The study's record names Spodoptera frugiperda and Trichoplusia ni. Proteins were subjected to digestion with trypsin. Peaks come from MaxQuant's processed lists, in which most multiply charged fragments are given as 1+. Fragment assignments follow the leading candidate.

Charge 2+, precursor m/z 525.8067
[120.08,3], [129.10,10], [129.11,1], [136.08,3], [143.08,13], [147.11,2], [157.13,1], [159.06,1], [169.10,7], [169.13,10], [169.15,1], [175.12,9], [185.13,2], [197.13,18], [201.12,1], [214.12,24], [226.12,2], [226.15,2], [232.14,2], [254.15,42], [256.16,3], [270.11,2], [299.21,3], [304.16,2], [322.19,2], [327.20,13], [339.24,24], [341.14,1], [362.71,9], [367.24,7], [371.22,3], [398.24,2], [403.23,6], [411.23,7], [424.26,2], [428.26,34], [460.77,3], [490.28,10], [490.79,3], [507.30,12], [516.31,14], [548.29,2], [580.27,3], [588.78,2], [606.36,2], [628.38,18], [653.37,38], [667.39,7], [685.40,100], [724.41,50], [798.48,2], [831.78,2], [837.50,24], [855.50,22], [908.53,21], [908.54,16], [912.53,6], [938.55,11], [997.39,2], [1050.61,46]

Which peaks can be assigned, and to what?
y1 175.12 | y2 304.16 | y3 403.23 | y4 516.31 | y5 653.37 | y5++ 327.20 | y6 724.41 | y6++ 362.71 | y7 837.50 | y8 908.53 | y9++ 490.28 | b2 143.08 | b3 214.12 | b5 398.24 | parent 1050.61 | int. AAL 256.16 | int. LAH 322.19

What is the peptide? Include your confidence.
AAALAHLVER
ID confidence: high, 99%
Not ruled out: none close

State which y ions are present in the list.
y1, y2, y3, y4, y5, y6, y7, y8 and y9.

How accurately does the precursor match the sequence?
Calculated m/z 525.8064 implies an error of +0.6 ppm.